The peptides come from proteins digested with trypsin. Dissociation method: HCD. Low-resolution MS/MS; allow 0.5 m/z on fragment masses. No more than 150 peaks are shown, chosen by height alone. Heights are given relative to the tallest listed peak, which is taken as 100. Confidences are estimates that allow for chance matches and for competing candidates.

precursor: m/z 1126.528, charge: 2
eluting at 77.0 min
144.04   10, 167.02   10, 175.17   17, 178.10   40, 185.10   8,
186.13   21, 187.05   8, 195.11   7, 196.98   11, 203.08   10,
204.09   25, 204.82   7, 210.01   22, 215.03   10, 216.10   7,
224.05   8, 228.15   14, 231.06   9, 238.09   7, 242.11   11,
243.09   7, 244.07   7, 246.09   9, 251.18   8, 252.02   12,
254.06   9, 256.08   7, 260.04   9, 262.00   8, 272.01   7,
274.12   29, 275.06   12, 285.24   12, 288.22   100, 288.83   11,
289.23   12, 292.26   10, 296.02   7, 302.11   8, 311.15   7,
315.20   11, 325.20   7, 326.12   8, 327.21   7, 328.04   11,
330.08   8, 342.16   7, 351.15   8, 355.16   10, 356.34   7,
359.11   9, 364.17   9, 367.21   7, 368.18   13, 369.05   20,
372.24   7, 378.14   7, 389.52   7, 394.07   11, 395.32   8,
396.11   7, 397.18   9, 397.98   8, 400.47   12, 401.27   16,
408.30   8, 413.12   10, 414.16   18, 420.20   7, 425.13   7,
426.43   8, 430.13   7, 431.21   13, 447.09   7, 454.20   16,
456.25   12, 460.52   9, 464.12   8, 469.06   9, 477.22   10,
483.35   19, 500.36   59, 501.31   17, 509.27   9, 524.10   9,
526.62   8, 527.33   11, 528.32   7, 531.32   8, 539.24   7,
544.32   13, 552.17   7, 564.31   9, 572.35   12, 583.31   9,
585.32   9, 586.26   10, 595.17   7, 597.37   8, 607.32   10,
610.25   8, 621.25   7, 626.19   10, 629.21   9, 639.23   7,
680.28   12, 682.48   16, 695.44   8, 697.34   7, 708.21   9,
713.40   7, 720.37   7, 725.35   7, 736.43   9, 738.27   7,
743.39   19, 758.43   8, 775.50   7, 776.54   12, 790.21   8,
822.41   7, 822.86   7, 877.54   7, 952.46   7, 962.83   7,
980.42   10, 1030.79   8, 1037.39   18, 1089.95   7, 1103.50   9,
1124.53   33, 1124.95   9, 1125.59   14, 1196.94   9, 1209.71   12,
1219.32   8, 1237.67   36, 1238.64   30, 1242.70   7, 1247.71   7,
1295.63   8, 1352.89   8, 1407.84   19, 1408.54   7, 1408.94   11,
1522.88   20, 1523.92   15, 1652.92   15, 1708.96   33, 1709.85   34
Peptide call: TSAGNIGEDGILSC[Carbamidomethyl]TFEPDIR
Match confidence: almost certain, 99%
Mods: carbamidomethylation on C14
Theoretical neutral mass: 2251.0427 Da
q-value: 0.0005
Precursor neutral mass: 2251.041 Da
Peptide ends: one end was not made by the enzyme
Order taken from the database: T1-A3, G4-N5, G7-E8, G10-I11, L12-S13, P18-D19
Ions assigned:
- 288.22: y2+
- 500.36: y4+
- 1237.67: y10+
- 1709.85: y15+ M+1
- 1708.96: y15+
- 1238.64: y10+ M+1
- 1522.88: y13+
- 1407.84: y12+
- 483.35: y4-NH3+
- 414.16: b5-NH3+
- 1037.39: y8+
- 175.17: y1+
- 501.31: y4+ M+1
- 1523.92: y13+ M+1
- 544.32: b6+
- 431.21: b5+
- 776.54: y6+
- 242.11: b3-H2O+
- 527.33: b6-NH3+
- 413.12: b5-H2O+
- 260.04: b3+
- 583.31: b7-H2O+
- 629.21: y5+
- 758.43: y6-H2O+
- 713.40: b8-NH3+
- 877.54: y7+